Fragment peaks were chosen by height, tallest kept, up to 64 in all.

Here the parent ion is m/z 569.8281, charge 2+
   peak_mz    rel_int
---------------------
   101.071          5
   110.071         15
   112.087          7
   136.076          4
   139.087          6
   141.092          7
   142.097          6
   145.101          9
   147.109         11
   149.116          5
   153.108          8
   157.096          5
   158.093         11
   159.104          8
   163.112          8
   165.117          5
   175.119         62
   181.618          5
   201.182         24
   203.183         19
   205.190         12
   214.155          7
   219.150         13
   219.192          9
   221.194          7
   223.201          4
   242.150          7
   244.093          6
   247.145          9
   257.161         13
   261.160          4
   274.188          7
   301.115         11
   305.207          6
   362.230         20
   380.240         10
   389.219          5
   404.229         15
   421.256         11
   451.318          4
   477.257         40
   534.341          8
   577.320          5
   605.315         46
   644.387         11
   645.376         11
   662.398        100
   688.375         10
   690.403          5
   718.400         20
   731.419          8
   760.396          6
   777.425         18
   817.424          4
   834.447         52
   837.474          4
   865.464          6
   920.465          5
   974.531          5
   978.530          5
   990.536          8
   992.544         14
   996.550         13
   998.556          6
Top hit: [iTRAQ8plex]-GN[Deamidated]QIFVR
Match confidence: very strong, 99%
Molecular formula: C44[13C]7H83N14[15N]O14
Intensity explained: 57%
Cleavages seen: 6 of 6
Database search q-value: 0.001
Observed mass: 1137.642 Da
Residues the ladder does not order: none
Peak annotations:
101.071: immonium Q
112.087: immonium R-NH3
158.093: y1-NH3
175.119: y1
214.155: int. QI-CO
219.150: int. FV-CO
242.150: int. QI
244.093: int. N[Deamidated]Q
247.145: int. FV
257.161: y2-NH3
261.160: int. IF
274.188: y2
362.230: b1
389.219: y6^2
404.229: y3-NH3
421.256: y3
477.257: b2
534.341: y4
577.320: a3
605.315: b3
645.376: y5-NH3
662.398: y5
718.400: b4
760.396: y6-NH3
777.425: y6
837.474: a5
865.464: b5

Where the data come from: The sample was sourced from Capra hircus. The sample: strain: Anhui white goat; material: ovary; itraq mix: prepubertal and pubertal ovaries. Proteolytic enzyme: trypsin. Instrument used: Q Exactive HF.